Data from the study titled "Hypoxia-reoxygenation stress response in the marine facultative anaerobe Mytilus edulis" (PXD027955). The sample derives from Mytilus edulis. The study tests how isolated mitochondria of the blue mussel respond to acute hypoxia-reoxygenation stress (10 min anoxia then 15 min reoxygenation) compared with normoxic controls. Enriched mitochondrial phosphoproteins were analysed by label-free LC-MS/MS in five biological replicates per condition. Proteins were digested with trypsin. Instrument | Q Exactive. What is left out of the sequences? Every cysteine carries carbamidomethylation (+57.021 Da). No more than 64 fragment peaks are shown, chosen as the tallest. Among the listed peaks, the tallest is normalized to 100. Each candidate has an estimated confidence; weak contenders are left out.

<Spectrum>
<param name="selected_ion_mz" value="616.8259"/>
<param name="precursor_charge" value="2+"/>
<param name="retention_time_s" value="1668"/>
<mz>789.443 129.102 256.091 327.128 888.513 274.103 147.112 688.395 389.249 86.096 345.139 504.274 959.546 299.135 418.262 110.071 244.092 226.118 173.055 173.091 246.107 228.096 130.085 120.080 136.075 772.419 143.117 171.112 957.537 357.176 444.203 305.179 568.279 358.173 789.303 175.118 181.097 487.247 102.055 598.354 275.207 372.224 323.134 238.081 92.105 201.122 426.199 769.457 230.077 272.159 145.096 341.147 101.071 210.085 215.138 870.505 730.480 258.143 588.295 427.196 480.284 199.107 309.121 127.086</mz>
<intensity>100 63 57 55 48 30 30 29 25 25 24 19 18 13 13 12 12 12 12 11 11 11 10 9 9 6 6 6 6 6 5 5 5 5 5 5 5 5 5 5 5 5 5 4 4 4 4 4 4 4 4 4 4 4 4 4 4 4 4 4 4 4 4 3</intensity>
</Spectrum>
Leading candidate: DGTAVTAIDNKK
Probability correct: 99%
Formula: C51H89N15O20 | Calculated mass: 1231.6408 Da | Cleavages seen: 9 of 11 | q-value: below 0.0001 | Taxon: Mytilus edulis | Order not shown by the fragments: D1-G2, A7-I8
Fragment matches: 86.096 imm. L/I, 129.102 y1-H2O, 130.085 y1-NH3, 143.117 int AV-CO, 145.096 int TA-CO, 147.112 y1, 171.112 int AV, 173.055 b2, 173.091 int TA, 201.122 int VT, 230.077 int DN, 246.107 a3, 256.091 b3-H2O, 272.159 int TAV, 274.103 b3, 275.207 y2, 327.128 b4-H2O, 345.139 b4, 358.173 int DNK, 372.224 y3-NH3, 389.249 y3, 426.199 b5-H2O, 444.203 b5, 480.284 y9^2, 487.247 y4-NH3, 504.274 y4, 688.395 y6, 772.419 y7-NH3, 789.443 y7, 870.505 y8-H2O, 888.513 y8, 959.546 y9